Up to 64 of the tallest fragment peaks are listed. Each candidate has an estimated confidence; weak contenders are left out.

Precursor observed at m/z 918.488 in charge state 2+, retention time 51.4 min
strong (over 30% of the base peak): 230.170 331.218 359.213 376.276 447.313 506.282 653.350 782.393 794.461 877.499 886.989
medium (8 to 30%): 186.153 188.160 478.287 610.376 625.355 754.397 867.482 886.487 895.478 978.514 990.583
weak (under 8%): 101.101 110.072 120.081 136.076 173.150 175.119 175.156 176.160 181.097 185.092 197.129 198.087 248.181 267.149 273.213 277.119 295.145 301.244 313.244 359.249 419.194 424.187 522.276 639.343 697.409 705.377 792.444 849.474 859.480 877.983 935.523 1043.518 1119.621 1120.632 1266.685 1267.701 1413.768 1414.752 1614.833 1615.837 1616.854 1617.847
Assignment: (+229.16)-EFFEIM(+15.99)PSYAK(+229.16)
Estimated probability: 0.99
Mods: a TMT 6/10/11-plex tag on the N-terminus, oxidation on M6 and a TMT 6/10/11-plex tag on K11
Elemental formula: C81[13C]8H132N14[15N]2O23S
Backbone bonds with an ion: 10 of 10
Source protein: Propionyl-CoA carboxylase beta chain, mitochondrial (Pccb, Q99MN9)
Observed mass: 1834.961 Da
Order taken from the database: none
Ions assigned:
- 120.08: F immonium
- 136.08: Y immonium
- 185.09: internal-PS
- 230.17: tag ion
- 267.15: internal-FF-CO
- 277.12: internal-FE
- 295.15: internal-FF
- 331.22: a1
- 359.21: b1
- 359.25: y1-NH3
- 376.28: y1
- 419.19: internal-PSYA
- 424.19: internal-FFE
- 447.31: y2
- 478.29: a2
- 506.28: b2
- 610.38: y3
- 625.36: a3
- 653.35: b3
- 697.41: y4
- 754.40: a4
- 782.39: b4
- 794.46: y5
- 867.48: a5
- 877.50: y6-CH4SO
- 886.49: precursor-CH4SO 2+
- 886.99: precursor-CH4SO 2+ isotope
- 895.48: b5
- 978.51: b6-CH4SO
- 990.58: y7-CH4SO
- 1119.62: y8-CH4SO
- 1120.63: y8-CH4SO isotope
- 1413.77: y10-CH4SO

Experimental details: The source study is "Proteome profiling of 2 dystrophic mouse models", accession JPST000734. The specimen is from Mus musculus. The sample: strain: C57BL/6 background; material: tibialis anterior muscle; health: mixed: healthy and Duchenne muscular dystrophy models; time: 80 weeks of age; multiplexed genotypes: wild type, mdx, mdx52 (3 mice each); fraction: IEF fraction 48. Proteolysis: trypsin. Mass spectrometer: Q Exactive. Fragmentation method: HCD.